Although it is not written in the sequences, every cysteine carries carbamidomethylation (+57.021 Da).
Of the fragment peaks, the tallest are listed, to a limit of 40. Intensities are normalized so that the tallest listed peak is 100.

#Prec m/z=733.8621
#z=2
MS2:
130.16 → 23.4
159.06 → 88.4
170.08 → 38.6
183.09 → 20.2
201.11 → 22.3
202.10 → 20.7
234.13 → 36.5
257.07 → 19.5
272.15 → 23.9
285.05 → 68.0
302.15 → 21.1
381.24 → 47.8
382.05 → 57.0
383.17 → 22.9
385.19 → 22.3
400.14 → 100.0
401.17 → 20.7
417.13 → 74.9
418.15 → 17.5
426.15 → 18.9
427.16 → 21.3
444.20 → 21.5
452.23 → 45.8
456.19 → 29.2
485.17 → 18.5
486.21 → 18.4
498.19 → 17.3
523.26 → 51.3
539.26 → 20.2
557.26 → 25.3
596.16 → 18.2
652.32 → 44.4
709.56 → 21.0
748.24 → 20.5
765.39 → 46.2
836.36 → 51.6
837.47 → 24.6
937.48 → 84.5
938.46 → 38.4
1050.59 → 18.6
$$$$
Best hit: WDDITAIEAAFSK
Est. probability: 99%
Molecular formula: C67H99N15O22; Monoisotopic mass: 1465.7089 Da; Precursor mass error: +0.5 ppm; Intensity explained: 45%; Bonds covered: 10 of 12; Observed mass: 1465.710 Da; Stretches of unproven order: W1-D2, S12-K13
Fragment annotation: 937.48 y9; 417.13 b3; 836.36 y8; 523.26 y5; 381.24 y3; 765.39 y7; 452.23 y4; 652.32 y6; 938.46 y9 isotope; 234.13 y2; 837.47 y8 isotope; 130.16 y1-NH3; 302.15 b2; 1050.59 y10; 418.15 b3 isotope

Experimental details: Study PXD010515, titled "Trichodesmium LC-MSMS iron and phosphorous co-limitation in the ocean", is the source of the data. Material from Trichodesmium erythraeum IMS101 was analysed. Experimental condition: strain: IMS101. For digestion, trypsin was used. Acquisition was done on Orbitrap Fusion. MS2 resolution: low (0.5 m/z tolerance).